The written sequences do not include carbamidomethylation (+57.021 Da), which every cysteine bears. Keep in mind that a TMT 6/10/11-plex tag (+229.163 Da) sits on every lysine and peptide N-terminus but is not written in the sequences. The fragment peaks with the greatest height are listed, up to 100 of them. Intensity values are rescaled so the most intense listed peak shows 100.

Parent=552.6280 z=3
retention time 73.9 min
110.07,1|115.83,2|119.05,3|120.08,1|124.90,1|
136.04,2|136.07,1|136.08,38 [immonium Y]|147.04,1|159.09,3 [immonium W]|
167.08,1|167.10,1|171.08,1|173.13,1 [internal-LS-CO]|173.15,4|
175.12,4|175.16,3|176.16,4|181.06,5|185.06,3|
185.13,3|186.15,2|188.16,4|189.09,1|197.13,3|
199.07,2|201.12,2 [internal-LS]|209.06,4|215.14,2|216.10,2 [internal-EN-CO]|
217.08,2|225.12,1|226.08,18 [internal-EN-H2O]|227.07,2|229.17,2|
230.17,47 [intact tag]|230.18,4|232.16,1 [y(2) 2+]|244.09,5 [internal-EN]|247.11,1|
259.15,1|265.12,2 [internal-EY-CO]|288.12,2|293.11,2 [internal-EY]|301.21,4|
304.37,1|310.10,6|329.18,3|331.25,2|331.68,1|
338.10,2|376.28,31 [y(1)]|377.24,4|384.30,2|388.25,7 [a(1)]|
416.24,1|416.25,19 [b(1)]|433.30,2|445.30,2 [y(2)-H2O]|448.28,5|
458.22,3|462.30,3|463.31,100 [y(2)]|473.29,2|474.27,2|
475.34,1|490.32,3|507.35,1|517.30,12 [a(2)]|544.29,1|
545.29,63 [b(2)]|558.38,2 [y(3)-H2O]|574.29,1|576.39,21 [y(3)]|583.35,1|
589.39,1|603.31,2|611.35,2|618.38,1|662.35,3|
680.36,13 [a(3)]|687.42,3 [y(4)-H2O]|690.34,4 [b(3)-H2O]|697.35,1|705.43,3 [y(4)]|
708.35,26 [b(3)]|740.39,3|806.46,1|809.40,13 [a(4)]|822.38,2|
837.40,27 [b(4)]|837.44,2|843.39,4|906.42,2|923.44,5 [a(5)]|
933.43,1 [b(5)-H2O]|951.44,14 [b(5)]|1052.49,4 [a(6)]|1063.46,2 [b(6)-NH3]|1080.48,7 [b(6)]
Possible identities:
1. WEYENELSK, probability 0.99
PTMs: only the fixed ones; Calculated monoisotopic mass: 1654.8608 Da; Precursor mass error: +0.8 ppm; Intensity explained: 77%; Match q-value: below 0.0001; Protein match: Desmoplakin (DSP, P15924); Residues: 1342-1350

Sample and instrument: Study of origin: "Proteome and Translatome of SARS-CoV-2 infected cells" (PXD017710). The sample analysed here came from Homo sapiens. The sample: run type: fraction series; material: cells; fraction: 3. The enzyme used for digestion was trypsin. Instrument used: Q Exactive HF. Fragmentation used: HCD.